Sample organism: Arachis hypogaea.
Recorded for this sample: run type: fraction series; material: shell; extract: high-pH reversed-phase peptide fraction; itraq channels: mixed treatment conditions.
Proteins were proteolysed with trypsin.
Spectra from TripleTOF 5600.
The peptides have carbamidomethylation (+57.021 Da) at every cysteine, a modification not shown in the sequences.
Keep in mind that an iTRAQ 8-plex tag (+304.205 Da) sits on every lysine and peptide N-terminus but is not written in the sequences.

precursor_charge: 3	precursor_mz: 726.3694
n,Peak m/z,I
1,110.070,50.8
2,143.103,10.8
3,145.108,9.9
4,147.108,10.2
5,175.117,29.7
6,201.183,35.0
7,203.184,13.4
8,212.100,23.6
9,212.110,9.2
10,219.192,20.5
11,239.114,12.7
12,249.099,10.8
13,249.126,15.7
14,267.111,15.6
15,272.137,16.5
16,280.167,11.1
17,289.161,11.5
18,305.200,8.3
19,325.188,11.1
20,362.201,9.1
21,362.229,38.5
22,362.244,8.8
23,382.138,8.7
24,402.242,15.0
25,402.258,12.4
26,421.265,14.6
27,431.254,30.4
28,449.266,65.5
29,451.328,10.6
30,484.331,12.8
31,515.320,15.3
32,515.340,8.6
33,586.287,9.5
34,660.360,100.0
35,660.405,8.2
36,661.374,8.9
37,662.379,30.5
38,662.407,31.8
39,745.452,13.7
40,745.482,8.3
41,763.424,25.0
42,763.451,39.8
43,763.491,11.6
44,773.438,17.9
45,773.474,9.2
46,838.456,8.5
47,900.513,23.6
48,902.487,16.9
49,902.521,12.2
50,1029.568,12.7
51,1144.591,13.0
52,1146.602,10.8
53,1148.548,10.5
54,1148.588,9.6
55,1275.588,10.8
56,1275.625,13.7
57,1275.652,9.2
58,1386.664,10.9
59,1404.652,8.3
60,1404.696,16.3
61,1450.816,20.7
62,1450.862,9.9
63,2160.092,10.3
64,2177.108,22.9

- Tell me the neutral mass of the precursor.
  Mass (neutral) 2176.086 Da, computed as (m/z − 1.00728) × 3.

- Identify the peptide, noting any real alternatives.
  1) GSPNIEMDEHTFLINR: secure, 99%

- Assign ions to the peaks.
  [(175.12, "y1"), (289.16, "y2"), (402.24, "y3"), (515.32, "y4"), (662.41, "y5"), (763.45, "y6"), (900.51, "y7"), (1029.57, "y8"), (1144.59, "y9"), (1275.63, "y10"), (1404.65, "y11"), (362.23, "b1"), (449.27, "b2"), (660.36, "b4"), (773.44, "b5"), (902.49, "b6"), (1148.55, "b8"), (272.14, "y2-NH3"), (1386.66, "y11-H2O"), (431.25, "b2-H2O"), (421.27, "a2"), (745.45, "a5"), (239.11, "internal HT"), (249.10, "internal EH-H2O"), (267.11, "internal EH"), (325.19, "internal PNI"), (382.14, "internal DEH"), (110.07, "Imm-H")]

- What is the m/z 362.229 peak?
  m/z 362.229 represents b1, namely the first residue (G), charge 1+.

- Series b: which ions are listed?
  b1, b2, b4, b5, b6 and b8.

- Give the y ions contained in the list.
  y1, y2, y3, y4, y5, y6, y7, y8, y9, y10 and y11.

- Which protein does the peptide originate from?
  phosphoenolpyruvate carboxykinase (ATP) (Ahy_A08g038631, A0A445BU86), residues 223 to 238 (other genes whose proteins hold it: 1).